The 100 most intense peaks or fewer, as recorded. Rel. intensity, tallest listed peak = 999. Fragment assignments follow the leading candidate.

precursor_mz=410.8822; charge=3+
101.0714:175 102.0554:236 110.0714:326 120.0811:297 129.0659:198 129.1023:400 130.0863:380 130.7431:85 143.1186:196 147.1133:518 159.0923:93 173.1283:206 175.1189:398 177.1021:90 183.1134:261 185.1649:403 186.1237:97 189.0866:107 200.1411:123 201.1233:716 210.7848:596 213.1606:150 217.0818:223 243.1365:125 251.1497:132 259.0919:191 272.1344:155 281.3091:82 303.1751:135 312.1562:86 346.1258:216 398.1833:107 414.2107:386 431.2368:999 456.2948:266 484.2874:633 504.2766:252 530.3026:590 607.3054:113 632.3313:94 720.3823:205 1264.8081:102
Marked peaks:
101.0714 → immonium Q
102.0554 → immonium E
173.1283 → a2
175.1189 → y1
183.1134 → b2-H2O
201.1233 → b2
303.1751 → y2
312.1562 → b3-H2O
346.1258 → int SEE
414.2107 → y3-NH3
431.2368 → y3
530.3026 → y4
Likeliest peptide: LSEEELVQQR - 99%
Mods: none
Calculated monoisotopic mass: 1229.6252 Da
Precursor mass error: -0.3 ppm
Bonds covered: 5 of 9
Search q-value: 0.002
Source protein: Acetyl-coenzyme A carboxylase carboxyl transferase subunit alpha (accA, O34847)
Protein positions: 296-305
Organism: Bacillus subtilis
Measured neutral mass: 1229.625 Da
Stretches of unproven order: L1-S2, E3-L6

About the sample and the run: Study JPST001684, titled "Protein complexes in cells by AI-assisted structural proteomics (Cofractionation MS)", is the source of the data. The sample is from Bacillus subtilis subsp. subtilis str. 168. Sample conditions: strain: 168. Proteolysis: trypsin. Acquisition instrument: Q Exactive.